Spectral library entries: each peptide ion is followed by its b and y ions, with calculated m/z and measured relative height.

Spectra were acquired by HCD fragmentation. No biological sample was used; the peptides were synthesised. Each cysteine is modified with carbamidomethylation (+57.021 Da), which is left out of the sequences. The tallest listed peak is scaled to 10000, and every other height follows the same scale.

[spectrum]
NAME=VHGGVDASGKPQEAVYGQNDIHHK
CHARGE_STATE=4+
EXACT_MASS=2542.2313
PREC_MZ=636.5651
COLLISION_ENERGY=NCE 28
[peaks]
147.113  397 [y1]
237.135  2559 [b2]
267.661  139 [y4++]
283.140  88 [b6++]
284.172  626 [y2]
294.156  265 [b3]
325.174  61 [y5++]
351.178  112 [b4]
362.175  32 [b8++]
382.196  196 [y6++]
421.231  490 [y3]
421.542  103 [b13+++]
445.221  166 [b14+++]
446.225  187 [y7++]
450.246  205 [b5]
454.733  116 [b10++]
474.736  396 [y8++]
503.259  44 [b11++]
534.315  256 [y4]
545.934  651 [y14+++]
556.268  775 [y9++]
565.273  442 [b6]
567.289  52 [b12++]
588.632  76 [y15+++]
605.802  136 [y10++]
631.810  651 [b13++]
632.306  2278 [b19+++]
636.310  10000 [b7]
649.342  282 [y5]
660.329  562 [y18+++]
667.328  1246 [b14++]
698.672  163 [y19+++]
705.842  119 [y12++]
708.343  125 [b21+++]
716.863  1365 [b15++]
723.342  259 [b8]
731.694  68 [y20+++]
750.701  153 [y21+++]
754.030  234 [b22+++]
763.385  560 [y6]
769.709  2250 [y22+++]
780.363  327 [b9]
798.394  297 [b16++]
799.716  178 [b23+++]
815.395  109 [y23+++]
818.397  1293 [y14++]
826.905  189 [b17++]
890.934  101 [b18++]
891.443  186 [y7]
908.458  198 [b10]
910.956  134 [y16++]
948.465  591 [y8]
954.472  183 [y17++]
989.990  79 [y18++]
1005.469  126 [b20++]
1047.504  201 [y19++]
1111.528  477 [y9]
1210.596  85 [y10]

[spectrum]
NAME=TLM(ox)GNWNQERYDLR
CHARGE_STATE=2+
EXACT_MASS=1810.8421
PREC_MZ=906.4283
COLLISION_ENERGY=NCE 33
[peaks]
175.119  1099 [y1]
215.139  284 [b2]
288.203  10000 [y2]
403.230  116 [y3]
566.293  237 [y4]
722.394  252 [y5]
725.845  241 [y11++]
1524.654  1317 [b12]

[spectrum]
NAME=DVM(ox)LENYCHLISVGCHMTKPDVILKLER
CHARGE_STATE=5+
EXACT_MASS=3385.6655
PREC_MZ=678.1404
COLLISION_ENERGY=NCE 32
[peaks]
175.119  9150 [y1]
215.103  10000 [b2]
304.162  882 [y2]
362.138  8628 [b3]
386.258  1375 [y6++]
417.246  5469 [y3]
435.792  4260 [y7++]
527.304  1648 [y13+++]
541.832  4434 [y9++]
545.341  6060 [y4]
599.655  1864 [y15+++]
656.403  1821 [y11++]
658.425  7729 [y5]
661.689  3103 [y17+++]
699.383  3467 [y18+++]
721.924  1838 [y12++]
737.078  1737 [y19+++]
771.509  1976 [y6]
782.764  1912 [y20+++]
890.462  2449 [y22+++]
898.979  2742 [y15++]
928.477  1960 [y23+++]
948.513  2524 [y16++]
971.491  2412 [y24+++]
992.029  1833 [y17++]
1048.571  2942 [y18++]
1082.657  4526 [y9]

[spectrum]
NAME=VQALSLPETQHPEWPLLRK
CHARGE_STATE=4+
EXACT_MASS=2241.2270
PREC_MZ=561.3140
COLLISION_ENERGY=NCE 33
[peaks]
147.113  279 [y1]
228.134  3225 [b2]
299.171  1836 [b3]
303.214  231 [y2]
313.721  737 [y5++]
406.761  285 [y6++]
412.255  253 [b4]
416.298  460 [y3]
471.282  98 [y7++]
499.287  770 [b5]
519.808  1300 [y8++]
529.382  548 [y4]
544.295  4585 [y13+++]
581.990  157 [y14+++]
588.338  737 [y9++]
612.372  218 [b6]
626.435  2690 [y5]
652.367  161 [y10++]
702.891  2018 [y11++]
767.412  1638 [y12++]
812.514  1431 [y6]
815.939  10000 [y13++]
872.481  583 [y14++]
915.997  1841 [y15++]
941.557  338 [y7]
972.539  116 [y16++]
1038.609  4048 [y8]
1175.668  643 [y9]
1303.727  88 [y10]

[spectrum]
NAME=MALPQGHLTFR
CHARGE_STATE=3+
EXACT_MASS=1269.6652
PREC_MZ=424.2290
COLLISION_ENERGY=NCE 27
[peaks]
175.119  209 [y1]
203.085  1953 [b2]
316.169  295 [b3]
322.187  150 [y2]
337.193  264 [y5++]
365.703  203 [y6++]
423.235  585 [y3]
429.733  572 [y7++]
478.259  10000 [y8++]
534.801  1342 [y9++]
536.319  678 [y4]
570.320  309 [y10++]
673.378  443 [y5]
730.399  2250 [y6]
735.361  20 [b7]
858.458  966 [y7]
955.511  988 [y8]

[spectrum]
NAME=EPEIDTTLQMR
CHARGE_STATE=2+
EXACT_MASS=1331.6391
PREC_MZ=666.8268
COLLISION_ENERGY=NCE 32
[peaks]
175.119  814 [y1]
227.103  676 [b2]
306.159  1035 [y2]
356.145  300 [b3]
434.218  1854 [y3]
469.229  106 [b4]
547.302  1648 [y4]
602.306  536 [y10++]
648.350  2211 [y5]
749.397  4570 [y6]
864.424  10000 [y7]
977.508  2120 [y8]
1106.551  1381 [y9]